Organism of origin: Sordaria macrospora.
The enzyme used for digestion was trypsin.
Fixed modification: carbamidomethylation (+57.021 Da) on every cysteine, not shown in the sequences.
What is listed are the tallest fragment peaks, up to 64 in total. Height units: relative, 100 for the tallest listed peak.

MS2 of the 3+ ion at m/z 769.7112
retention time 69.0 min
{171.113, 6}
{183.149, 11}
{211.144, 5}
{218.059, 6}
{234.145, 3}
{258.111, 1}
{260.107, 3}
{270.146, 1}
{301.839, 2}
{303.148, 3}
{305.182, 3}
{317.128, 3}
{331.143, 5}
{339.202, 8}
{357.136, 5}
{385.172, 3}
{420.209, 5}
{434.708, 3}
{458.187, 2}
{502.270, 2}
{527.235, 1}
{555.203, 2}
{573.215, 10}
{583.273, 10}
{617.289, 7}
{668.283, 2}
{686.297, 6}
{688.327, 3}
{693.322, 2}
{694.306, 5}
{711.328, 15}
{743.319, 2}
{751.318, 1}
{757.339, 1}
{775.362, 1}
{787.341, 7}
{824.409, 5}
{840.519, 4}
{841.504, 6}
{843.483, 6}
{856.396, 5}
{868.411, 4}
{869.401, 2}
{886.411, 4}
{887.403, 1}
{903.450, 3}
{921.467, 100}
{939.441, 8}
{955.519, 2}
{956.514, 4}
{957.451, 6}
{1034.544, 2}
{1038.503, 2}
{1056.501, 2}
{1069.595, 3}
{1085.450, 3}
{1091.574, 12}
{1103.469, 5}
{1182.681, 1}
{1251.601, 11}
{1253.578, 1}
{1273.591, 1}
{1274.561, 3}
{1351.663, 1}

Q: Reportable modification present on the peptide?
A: Modifications to report: none.

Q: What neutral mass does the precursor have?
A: 2306.112 Da, where the mass equals 3 times (m/z − 1.00728).

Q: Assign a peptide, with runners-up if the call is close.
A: VAPSGDTDLTVCGLPIQYDASK
Match probability: 99%
Not ruled out: nothing close

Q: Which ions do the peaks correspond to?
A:
- y2, 234.145
- y3, 305.182
- y4, 420.209
- y5, 583.273
- y6, 711.328
- y7, 824.409
- y8, 921.467
- y9, 1034.544
- y10, 1091.574
- y11, 1251.601
- b2, 171.113
- b8, 743.319
- b9, 856.396
- b10, 957.451
- y6-18, 693.322
- y6-17, 694.306
- y8-18, 903.450
- b10-18, 939.441
- b11-18, 1038.503
- internal LP-28, 183.149
- internal LP, 211.144
- internal CG, 218.059
- internal VC, 260.107
- internal VCG, 317.128
- internal CGL, 331.143
- internal PIQ, 339.202
- internal PSGDT, 458.187
- internal PSGDTD, 573.215
- internal PIQYD, 617.289
- internal PIQYDA, 688.327

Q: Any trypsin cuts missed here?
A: No.

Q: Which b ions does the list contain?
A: b2, b8, b9 and b10.